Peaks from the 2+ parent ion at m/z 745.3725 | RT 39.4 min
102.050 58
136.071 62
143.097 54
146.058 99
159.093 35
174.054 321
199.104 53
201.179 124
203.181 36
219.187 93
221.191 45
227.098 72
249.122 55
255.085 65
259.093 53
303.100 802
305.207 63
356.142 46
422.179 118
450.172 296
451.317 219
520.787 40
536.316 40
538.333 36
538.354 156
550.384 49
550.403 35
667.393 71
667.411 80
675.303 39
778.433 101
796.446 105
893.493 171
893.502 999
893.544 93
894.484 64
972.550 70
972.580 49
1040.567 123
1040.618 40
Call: [Acetyl]-MEFFPEESK[iTRAQ8plex]
Chance of being right: 0.99
Monoisotopic mass: 1488.7113 Da
Mass error: +12.8 ppm
Share of listed intensity explained: 44%
Bond coverage: 7 of 8
Measured neutral mass: 1488.730 Da
Order not fixed by the main ion series: M1-E2
Labelled peaks: 259.093 int EE; 303.100 b2+; 422.179 a3+; 450.172 b3+; 451.317 y1+; 520.787 y6++; 538.354 y2+; 667.393 y3+; 778.433 y4-H2O+; 796.446 y4+; 893.493 y5+; 1040.567 y6+

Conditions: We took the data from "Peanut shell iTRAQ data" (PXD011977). Sampled organism(s): Arachis hypogaea. Sample details: run type: fraction series; material: shell; extract: high-pH reversed-phase peptide fraction; itraq channels: mixed treatment conditions. The sample was digested using trypsin. Tandem mass spectra were obtained on TripleTOF 5600.